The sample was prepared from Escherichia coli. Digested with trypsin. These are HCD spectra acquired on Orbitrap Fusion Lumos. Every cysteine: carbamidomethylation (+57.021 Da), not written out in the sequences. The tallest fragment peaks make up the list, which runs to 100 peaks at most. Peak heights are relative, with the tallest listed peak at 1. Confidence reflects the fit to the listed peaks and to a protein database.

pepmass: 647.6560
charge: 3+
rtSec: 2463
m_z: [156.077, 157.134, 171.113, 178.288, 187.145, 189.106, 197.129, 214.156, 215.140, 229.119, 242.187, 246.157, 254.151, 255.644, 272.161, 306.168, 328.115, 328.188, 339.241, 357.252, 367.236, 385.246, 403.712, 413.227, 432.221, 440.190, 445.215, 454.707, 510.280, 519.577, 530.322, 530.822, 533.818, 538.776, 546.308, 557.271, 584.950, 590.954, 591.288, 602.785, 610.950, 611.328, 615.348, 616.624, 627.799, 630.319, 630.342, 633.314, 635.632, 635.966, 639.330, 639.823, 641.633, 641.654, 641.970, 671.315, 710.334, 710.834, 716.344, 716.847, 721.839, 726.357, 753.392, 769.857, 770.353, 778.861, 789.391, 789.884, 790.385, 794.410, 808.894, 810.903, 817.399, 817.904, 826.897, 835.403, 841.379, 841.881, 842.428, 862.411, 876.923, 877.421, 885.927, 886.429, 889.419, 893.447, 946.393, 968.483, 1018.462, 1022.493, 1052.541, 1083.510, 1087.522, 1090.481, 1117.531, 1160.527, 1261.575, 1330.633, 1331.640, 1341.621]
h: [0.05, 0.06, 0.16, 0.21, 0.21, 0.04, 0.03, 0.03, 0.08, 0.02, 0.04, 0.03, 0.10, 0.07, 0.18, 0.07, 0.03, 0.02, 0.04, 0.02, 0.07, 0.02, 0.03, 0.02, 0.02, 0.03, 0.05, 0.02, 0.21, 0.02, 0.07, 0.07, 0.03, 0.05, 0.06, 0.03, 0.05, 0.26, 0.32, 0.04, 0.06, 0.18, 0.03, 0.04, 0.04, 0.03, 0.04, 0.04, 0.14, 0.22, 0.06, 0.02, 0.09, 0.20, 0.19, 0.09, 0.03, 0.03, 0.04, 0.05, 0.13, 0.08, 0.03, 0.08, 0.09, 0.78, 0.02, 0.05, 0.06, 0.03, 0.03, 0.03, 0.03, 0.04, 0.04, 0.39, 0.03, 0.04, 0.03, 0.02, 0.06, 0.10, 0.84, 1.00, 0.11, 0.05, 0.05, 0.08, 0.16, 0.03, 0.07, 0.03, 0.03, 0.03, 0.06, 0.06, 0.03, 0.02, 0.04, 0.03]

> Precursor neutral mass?
Mass (neutral) 1939.946 Da, computed as (m/z − 1.00728) × 3.

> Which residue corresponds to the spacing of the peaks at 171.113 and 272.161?
The gap amounts to 101.048; the matching residue is threonine (T) at residue mass 101.048.

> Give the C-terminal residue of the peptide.
That is histidine (H).

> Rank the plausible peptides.
* GITINTSHVEYDTPTRH, almost certain

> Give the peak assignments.
y1 (156.08); b2 (171.11); int(IT-CO) (187.15); int(IT-H2O) (197.13); int(IT) (215.14); int(VE) (229.12); b3-H2O (254.15); y4++ (255.64); b3 (272.16); y5++ (306.17); a4 (357.25); b4-H2O (367.24); b4 (385.25); b8-H2O++ (403.71); y3 (413.23); int(NTSH) (440.19); y7++ (445.22); y4 (510.28); y14+++ (557.27); y15+++ (590.95); y15+++ M+1 (591.29); y5 (611.33); y10++ (627.80); p-H2O+++ (641.65); y11++ (671.32); b13++ (716.34); b13++ M+1 (716.85); y12++ (721.84); y6 (726.36); y13-H2O++ (769.86); y13-NH3++ (770.35); y13++ (778.86); y14-NH3++ (826.90); y14++ (835.40); y15-H2O++ (876.92); y15-NH3++ (877.42); y15++ (885.93); y15++ M+1 (886.43); y7 (889.42); b16++ (893.45); y8 (1018.46); b10 (1052.54); y9 (1117.53); b12 (1330.63); b12 M+1 (1331.64); y11 (1341.62)